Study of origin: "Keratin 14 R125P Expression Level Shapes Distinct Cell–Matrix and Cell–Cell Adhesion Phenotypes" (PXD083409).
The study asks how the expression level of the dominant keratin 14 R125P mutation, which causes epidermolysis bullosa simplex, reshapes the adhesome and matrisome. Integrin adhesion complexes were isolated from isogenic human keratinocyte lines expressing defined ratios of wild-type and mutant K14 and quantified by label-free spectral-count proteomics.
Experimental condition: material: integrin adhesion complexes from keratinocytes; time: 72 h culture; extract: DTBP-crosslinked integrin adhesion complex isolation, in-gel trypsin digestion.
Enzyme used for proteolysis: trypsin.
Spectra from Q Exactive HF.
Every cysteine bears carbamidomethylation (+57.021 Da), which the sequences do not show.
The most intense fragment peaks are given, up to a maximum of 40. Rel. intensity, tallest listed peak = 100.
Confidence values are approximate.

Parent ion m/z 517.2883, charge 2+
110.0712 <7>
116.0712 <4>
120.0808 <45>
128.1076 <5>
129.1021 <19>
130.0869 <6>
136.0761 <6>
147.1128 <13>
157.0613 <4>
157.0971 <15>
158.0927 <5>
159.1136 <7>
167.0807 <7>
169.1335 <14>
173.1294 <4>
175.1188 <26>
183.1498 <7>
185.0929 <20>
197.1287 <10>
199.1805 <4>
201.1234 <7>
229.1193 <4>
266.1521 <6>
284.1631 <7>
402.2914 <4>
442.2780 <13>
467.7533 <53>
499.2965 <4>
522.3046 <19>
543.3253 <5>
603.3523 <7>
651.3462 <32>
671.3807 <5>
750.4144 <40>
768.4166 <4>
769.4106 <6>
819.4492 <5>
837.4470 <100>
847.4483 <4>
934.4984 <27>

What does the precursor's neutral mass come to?
Computed: 1032.562 Da. Method: (m/z − 1.00728) × 2.

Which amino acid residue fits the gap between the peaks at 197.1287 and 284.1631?
The gap equals 87.0344 and corresponds to serine (S), which has a residue mass of 87.0320.

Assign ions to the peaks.
175.1188,y1
522.3046,y4
651.3462,y5
750.4144,y6
837.4470,y7
934.4984,y8
467.7533,y8++
197.1287,b2
284.1631,b3
158.0927,y1-NH3
266.1521,b3-H2O
169.1335,a2
157.0971,int. PS-CO
167.0807,int. PS-H2O
173.1294,int. SL-CO
185.0929,int. PS
201.1234,int. SL
229.1193,int. VE
120.0808,imm F

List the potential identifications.
VPSVESLFR
Est. probability: 0.99

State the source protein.
Golgin subfamily A member 4 (GOLGA4, Q13439), residues 69 to 77.